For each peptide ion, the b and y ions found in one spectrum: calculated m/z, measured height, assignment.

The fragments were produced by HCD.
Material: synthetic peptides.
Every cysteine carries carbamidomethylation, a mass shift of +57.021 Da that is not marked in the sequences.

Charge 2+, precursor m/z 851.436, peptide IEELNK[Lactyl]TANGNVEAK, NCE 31
147.113;0.17 <y1>
218.150;0.35 <y2>
243.134;0.88 <b2>
347.193;0.27 <y3>
372.177;0.79 <b3>
446.261;0.14 <y4>
485.261;0.09 <b4>
543.277;0.05 <b9 2+>
552.288;0.02 <y10 2+>
560.304;0.06 <y5>
599.304;0.10 <b5>
609.310;0.04 <y11 2+>
617.325;0.31 <y6>
665.852;0.01 <y12 2+>
730.373;0.01 <y13 2+>
731.368;0.35 <y7>
778.384;0.02 <b14 2+>
799.420;0.13 <b6>
802.405;0.53 <y8>
900.467;0.02 <b7>
903.453;1.00 <y9>
971.504;0.01 <b8>
1085.547;0.03 <b9>
1103.569;0.29 <y10>
1142.569;0.01 <b10>
1217.612;0.46 <y11>
1256.612;0.01 <b11>
1330.696;0.12 <y12>
1355.680;0.01 <b12>
1459.739;0.07 <y13>
1588.781;0.01 <y14>

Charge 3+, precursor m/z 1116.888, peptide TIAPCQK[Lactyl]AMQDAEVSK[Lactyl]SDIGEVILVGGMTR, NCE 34
175.119;0.13 <y1>
215.139;0.19 <b2>
276.167;0.06 <y2>
286.176;0.11 <b3>
383.229;0.01 <b4>
407.207;0.04 <y3>
464.229;0.16 <y4>
521.250;1.00 <y5>
620.318;0.39 <y6>
733.403;0.41 <y7>
846.487;0.44 <y8>
945.555;0.26 <y9>
1074.598;0.16 <y10>
1131.619;0.91 <y11>
1244.703;0.24 <y12>
1359.730;0.20 <y13>
1446.762;0.33 <y14>
1646.878;0.05 <y15>
1733.910;0.09 <y16>
1832.979;0.02 <y17>

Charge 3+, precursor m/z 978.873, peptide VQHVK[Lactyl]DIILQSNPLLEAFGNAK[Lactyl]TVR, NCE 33
175.119;0.28 <y1>
274.187;0.16 <y2>
365.193;0.12 <b3>
375.235;0.14 <y3>
446.748;0.06 <b7 2+>
464.262;0.11 <b4>
503.290;0.14 <b8 2+>
559.832;0.12 <b9 2+>
575.351;0.09 <y4>
623.861;0.08 <b10 2+>
646.388;0.10 <y5>
664.378;0.10 <b5>
667.377;0.08 <b11 2+>
724.399;0.06 <b12 2+>
744.414;0.13 <y13 2+>
760.431;0.26 <y6>
772.925;0.12 <b13 2+>
779.405;0.20 <b6>
817.453;0.95 <y7>
892.489;0.59 <b7>
964.521;0.90 <y8>
965.523;0.28 <y17 2+>
1005.573;0.80 <b8>
1035.558;0.77 <y9>
1118.657;0.44 <b9>
1164.601;1.00 <y10>
1246.715;0.19 <b10>
1277.685;0.72 <y11>
1333.747;0.05 <b11>
1390.769;0.15 <y12>
1447.790;0.23 <b12>
1487.822;0.49 <y13>
1688.897;0.05 <y15>

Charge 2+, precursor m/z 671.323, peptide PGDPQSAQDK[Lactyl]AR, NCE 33
155.081;0.13 <b2>
175.119;0.23 <y1>
246.156;0.07 <y2>
270.108;0.81 <b3>
367.161;0.07 <b4>
446.272;0.27 <y3>
495.220;0.11 <b5>
536.773;0.77 <y9 2+>
548.749;0.12 <b10 2+>
561.299;0.19 <y4>
582.252;0.03 <b6>
594.286;0.05 <y10 2+>
622.797;0.02 <y11 2+>
653.289;0.04 <b7>
689.358;0.27 <y5>
760.395;0.38 <y6>
781.348;0.06 <b8>
847.427;0.94 <y7>
896.374;0.04 <b9>
975.485;0.20 <y8>
1072.538;1.00 <y9>
1096.491;0.07 <b10>
1187.565;0.11 <y10>
1244.587;0.24 <y11>

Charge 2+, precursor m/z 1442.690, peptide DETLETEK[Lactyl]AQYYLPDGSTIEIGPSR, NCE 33
175.119;0.06 <y1>
245.077;0.09 <b2>
416.225;0.32 <y4>
529.309;0.16 <y5>
658.352;0.12 <y6>
1016.537;0.35 <y10>
1089.495;0.07 <b9>
1131.564;0.07 <y11>
1228.617;1.00 <y12>
1341.701;0.30 <y13>
1380.617;0.09 <b11>
1504.764;0.21 <y14>
1667.828;0.13 <y15>

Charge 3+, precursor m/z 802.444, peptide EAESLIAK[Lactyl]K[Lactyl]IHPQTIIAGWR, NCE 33
175.119;0.11 <y1>
201.087;0.16 <b2>
330.130;0.08 <b3>
417.162;0.04 <b4>
418.220;0.05 <y3>
489.257;0.07 <y4>
521.296;0.03 <y9 2+>
530.246;0.06 <b5>
589.825;0.10 <y10 2+>
602.341;0.05 <y5>
646.367;0.04 <y11 2+>
715.425;0.03 <y6>
746.425;0.18 <y12 2+>
816.473;0.03 <y7>
846.483;0.27 <y13 2+>
882.002;0.59 <y14 2+>
938.544;0.40 <y15 2+>
944.531;0.06 <y8>
995.086;0.08 <y16 2+>
1038.602;0.10 <y17 2+>
1041.584;1.00 <y9>
1103.123;0.03 <y18 2+>
1178.643;0.39 <y10>
1291.727;0.15 <y11>
1491.843;0.06 <y12>
1691.959;0.02 <y13>

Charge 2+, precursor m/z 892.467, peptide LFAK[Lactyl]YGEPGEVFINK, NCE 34
147.113;0.62 <y1>
261.156;1.00 <y2>
261.160;1.00 <b2>
332.197;0.13 <b3>
374.240;0.22 <y3>
452.250;0.10 <y8 2+>
521.308;0.44 <y4>
532.313;0.14 <b4>
620.377;0.19 <y5>
903.493;0.75 <y8>
1089.557;0.30 <y10>
1252.621;0.28 <y11>

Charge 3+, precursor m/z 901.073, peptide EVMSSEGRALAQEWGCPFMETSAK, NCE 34
147.113;0.81 <y1>
218.150;0.69 <y2>
305.182;0.46 <y3>
360.159;0.42 <b3>
406.230;0.65 <y4>
535.272;0.57 <y5>
666.313;0.84 <y6>
813.381;1.00 <y7>
991.467;0.78 <y17 2+>

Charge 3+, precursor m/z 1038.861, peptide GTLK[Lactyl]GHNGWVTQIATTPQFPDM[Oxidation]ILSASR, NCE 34
159.076;0.11 <b2>
175.119;1.00 <y1>
262.151;0.19 <y2>
420.220;0.21 <y4>
646.388;0.15 <y6>
666.357;0.23 <b6>
1005.503;0.29 <y9>
1152.572;0.19 <y10>
1351.675;0.31 <b12>
1377.683;0.39 <y12>

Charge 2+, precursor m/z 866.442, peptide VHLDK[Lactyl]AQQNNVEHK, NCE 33
147.113;0.08 <y1>
237.135;1.00 <b2>
284.172;0.30 <y2>
350.219;0.39 <b3>
413.214;0.11 <y3>
465.246;0.19 <b4>
626.326;0.09 <y5>
665.362;0.13 <b5>
736.399;0.12 <b6>
740.369;0.10 <y6>
816.908;0.22 <y13 2+>
864.457;0.08 <b7>
868.427;0.10 <y7>
996.486;0.09 <y8>
1067.523;0.23 <y9>
1267.639;0.16 <y10>
1319.670;0.08 <b11>
1382.666;0.34 <y11>
1448.713;0.12 <b12>
1495.750;0.35 <y12>

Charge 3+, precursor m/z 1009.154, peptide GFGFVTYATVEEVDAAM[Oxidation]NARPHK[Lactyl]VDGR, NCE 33
175.119;0.12 <y1>
205.097;0.36 <b2>
232.140;1.00 <y2>
262.119;0.48 <b3>
347.167;0.06 <y3>
409.187;0.21 <b4>
446.236;0.03 <y4>
508.255;0.07 <b5>
609.303;0.04 <b6>
611.326;0.03 <y10 2+>
646.352;0.04 <y5>
720.362;0.03 <y12 2+>
755.881;0.43 <y13 2+>
772.366;0.03 <b7>
813.394;0.06 <y14 2+>
843.404;0.02 <b8>
862.928;0.09 <y15 2+>
880.464;0.19 <y7>
927.450;0.14 <y16 2+>
944.451;0.02 <b9>
991.971;0.30 <y17 2+>
1041.505;0.22 <y18 2+>
1092.029;0.42 <y19 2+>
1127.548;0.45 <y20 2+>
1209.079;0.37 <y21 2+>
1259.603;0.62 <y22 2+>
1309.137;0.26 <y23 2+>
1382.672;0.04 <y24 2+>
1411.182;0.05 <y25 2+>
1657.774;0.01 <b16>

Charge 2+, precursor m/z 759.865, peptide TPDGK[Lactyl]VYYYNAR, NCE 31
175.119;0.30 <y1>
199.108;0.12 <b2>
246.156;0.05 <y2>
314.135;0.16 <b3>
360.199;0.08 <y3>
371.156;0.20 <b4>
417.206;0.02 <b7 2+>
425.198;0.01 <y6 2+>
498.737;0.01 <b8 2+>
523.262;0.27 <y4>
571.272;0.26 <b5>
580.269;0.01 <b9 2+>
603.301;0.04 <y9 2+>
660.815;0.01 <y10 2+>
670.341;0.08 <b6>
686.326;0.33 <y5>
709.341;0.32 <y11 2+>
833.404;0.04 <b7>
849.389;1.00 <y6>
948.457;0.92 <y7>
996.467;0.01 <b8>
1148.573;0.15 <y8>
1205.595;0.35 <y9>
1273.573;0.02 <b10>
1320.622;0.31 <y10>
1344.611;0.01 <b11>
1417.675;0.05 <y11>